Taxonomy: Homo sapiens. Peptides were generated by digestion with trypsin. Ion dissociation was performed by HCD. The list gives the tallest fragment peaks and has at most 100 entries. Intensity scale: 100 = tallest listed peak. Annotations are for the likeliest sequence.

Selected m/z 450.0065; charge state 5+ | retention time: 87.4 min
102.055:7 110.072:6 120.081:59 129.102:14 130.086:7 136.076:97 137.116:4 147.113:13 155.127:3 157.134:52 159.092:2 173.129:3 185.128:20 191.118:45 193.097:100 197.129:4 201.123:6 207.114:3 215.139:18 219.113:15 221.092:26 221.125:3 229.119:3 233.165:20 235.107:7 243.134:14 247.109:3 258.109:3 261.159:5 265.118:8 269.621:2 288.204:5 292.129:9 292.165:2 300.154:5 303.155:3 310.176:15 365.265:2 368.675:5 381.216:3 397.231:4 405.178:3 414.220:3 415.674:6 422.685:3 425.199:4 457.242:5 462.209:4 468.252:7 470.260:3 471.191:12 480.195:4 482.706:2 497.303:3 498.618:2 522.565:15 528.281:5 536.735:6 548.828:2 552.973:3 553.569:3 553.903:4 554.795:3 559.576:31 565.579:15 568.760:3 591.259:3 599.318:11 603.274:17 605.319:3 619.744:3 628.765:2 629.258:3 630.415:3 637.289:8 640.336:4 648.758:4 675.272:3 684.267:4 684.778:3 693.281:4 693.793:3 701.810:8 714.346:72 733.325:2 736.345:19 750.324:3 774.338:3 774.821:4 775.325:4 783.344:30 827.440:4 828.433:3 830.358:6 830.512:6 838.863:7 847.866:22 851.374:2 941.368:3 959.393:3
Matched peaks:
m/z 102.055: imm E
m/z 110.072: imm H
m/z 120.081: imm F
m/z 129.102: y1-H2O
m/z 130.086: y1-NH3
m/z 136.076: imm Y
m/z 147.113: y1
m/z 191.118: int(AF-CO)
m/z 193.097: a2
m/z 207.114: int(YA-CO)
m/z 215.139: int(IE-CO)
m/z 219.113: int(AF)
m/z 221.092: b2
m/z 233.165: int(FI-CO)
m/z 235.107: int(YA)
m/z 243.134: int(IE)
m/z 261.159: int(FI)
m/z 292.129: b3
m/z 292.165: y2-H2O
m/z 303.155: y5^2
m/z 310.176: y2
m/z 368.675: y6^2
m/z 381.216: y3
m/z 425.199: y10^3
m/z 522.565: y12^3
m/z 565.579: y13^3
m/z 568.760: y9^2
m/z 603.274: y14^3
m/z 637.289: y10^2
m/z 701.810: y11^2
m/z 736.345: y6
m/z 774.338: y12-H2O^2
m/z 783.344: y12^2
m/z 838.863: y13-H2O^2
m/z 847.866: y13^2
m/z 851.374: y7
Call: GYAFIEYEHERDMHSAYK (secure)
PTMs: none | Monoisotopic mass: 2244.9899 Da | Precursor mass error: +2.8 ppm | Backbone bonds with an ion: 14 of 17 | Protein's organism: Homo sapiens